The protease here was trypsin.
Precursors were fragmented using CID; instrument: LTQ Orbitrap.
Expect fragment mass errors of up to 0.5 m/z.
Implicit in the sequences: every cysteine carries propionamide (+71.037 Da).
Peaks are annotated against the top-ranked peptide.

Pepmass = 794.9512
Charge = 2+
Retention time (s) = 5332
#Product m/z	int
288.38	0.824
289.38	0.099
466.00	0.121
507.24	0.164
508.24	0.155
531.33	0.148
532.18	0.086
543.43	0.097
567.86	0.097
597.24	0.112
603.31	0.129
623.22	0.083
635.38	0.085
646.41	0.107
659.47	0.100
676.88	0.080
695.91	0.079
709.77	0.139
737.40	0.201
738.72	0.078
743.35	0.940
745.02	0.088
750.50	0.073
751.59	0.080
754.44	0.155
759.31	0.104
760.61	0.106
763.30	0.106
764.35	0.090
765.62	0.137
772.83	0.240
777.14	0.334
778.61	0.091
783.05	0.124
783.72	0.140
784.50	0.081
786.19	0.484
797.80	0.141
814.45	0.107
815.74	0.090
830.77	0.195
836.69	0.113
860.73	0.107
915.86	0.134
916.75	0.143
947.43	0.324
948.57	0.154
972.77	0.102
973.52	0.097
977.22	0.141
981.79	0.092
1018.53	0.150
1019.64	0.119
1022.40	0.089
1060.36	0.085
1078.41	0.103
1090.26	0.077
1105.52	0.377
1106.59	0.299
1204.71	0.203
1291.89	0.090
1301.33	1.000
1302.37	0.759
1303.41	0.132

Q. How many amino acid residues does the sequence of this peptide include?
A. Residues: 15.

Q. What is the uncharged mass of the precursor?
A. 1587.888 Da; that is (m/z − 1.00728) times 2.

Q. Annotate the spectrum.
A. 288.38 y2 +LR, 531.33 y4 +KD, 646.41 y5 +D, 759.31 y6 +L, 947.43 y8 +ST, 1018.53 y9 +A, 1105.52 y10 +S, 1204.71 y11 +V, 659.47 y12++ +L, 543.43 a6, 786.19 prec-H2O++, 948.57 y8 iso1, 1019.64 y9 iso1, 1106.59 y10 iso1

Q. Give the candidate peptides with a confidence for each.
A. {"GITLVSASTLDKDLR": "99%"}

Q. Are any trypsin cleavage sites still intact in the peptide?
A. Missed after K12; count 1.

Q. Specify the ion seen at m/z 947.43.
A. Assignment for m/z 947.43: y8, i.e. the last 8 residues (STLDKDLR), charge 1+.